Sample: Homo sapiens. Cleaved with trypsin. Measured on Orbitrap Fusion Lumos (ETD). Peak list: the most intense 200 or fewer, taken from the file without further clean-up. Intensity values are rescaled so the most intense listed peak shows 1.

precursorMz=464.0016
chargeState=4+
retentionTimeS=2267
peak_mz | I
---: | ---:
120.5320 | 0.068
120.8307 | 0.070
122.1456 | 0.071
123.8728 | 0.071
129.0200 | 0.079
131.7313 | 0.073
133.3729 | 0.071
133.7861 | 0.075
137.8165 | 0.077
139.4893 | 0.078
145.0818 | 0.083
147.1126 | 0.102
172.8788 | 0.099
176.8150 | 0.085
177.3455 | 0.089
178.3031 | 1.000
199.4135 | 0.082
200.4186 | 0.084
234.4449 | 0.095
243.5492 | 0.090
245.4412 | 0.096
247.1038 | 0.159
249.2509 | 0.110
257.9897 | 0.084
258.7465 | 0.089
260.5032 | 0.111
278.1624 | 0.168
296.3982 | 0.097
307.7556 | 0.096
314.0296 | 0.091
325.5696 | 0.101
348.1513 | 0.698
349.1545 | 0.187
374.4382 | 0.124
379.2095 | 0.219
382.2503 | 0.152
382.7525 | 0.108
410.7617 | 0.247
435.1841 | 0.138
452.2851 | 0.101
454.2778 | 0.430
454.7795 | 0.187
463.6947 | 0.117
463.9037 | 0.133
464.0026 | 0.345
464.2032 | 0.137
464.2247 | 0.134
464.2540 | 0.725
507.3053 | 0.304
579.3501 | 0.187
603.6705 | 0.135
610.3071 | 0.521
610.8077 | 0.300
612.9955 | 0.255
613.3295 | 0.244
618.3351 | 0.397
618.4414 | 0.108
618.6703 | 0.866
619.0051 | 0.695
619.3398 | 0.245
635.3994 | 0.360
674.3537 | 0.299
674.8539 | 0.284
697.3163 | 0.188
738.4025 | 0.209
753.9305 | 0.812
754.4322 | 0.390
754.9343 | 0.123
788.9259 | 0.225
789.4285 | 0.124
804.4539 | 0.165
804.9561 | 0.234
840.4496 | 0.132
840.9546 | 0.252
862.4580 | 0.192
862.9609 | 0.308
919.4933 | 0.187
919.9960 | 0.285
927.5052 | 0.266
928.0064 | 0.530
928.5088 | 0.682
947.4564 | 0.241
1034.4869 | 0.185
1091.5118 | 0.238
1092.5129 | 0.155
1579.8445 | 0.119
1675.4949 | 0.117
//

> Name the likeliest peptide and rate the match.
{"DNTSVYHISGKKKTFK": 0.99}

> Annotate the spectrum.
  147.11 y1
  247.10 c2
  278.16 z2
  348.15 c3
  349.15 c3+i
  379.21 z3
  382.25 z6²⁺
  382.75 z6²⁺+i
  410.76 z7²⁺
  435.18 c4
  454.28 z8²⁺
  454.78 z8²⁺+i
  464.00 precursor⁴⁺
  464.25 precursor⁴⁺+i
  507.31 z4
  579.35 z10²⁺
  618.34 precursor³⁺
  618.67 precursor³⁺+i
  619.01 precursor³⁺+2i
  619.34 precursor³⁺+3i
  635.40 z5
  674.35 c12²⁺
  674.85 c12²⁺+i
  697.32 c6
  738.40 c13²⁺
  753.93 z13²⁺
  754.43 z13²⁺+i
  754.93 z13²⁺+2i
  788.93 c14²⁺
  789.43 c14²⁺+i
  804.45 z14²⁺
  804.96 z14²⁺+i
  862.46 c15²⁺
  862.96 c15²⁺+i
  947.46 c8
  1034.49 c9
  1091.51 c10
  1092.51 c10+i

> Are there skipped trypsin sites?
Missed cleavages: 3; C-terminal to K11, K12 and K13.

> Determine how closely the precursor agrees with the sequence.
The computed m/z is 464.0034; the error is therefore -3.8 ppm.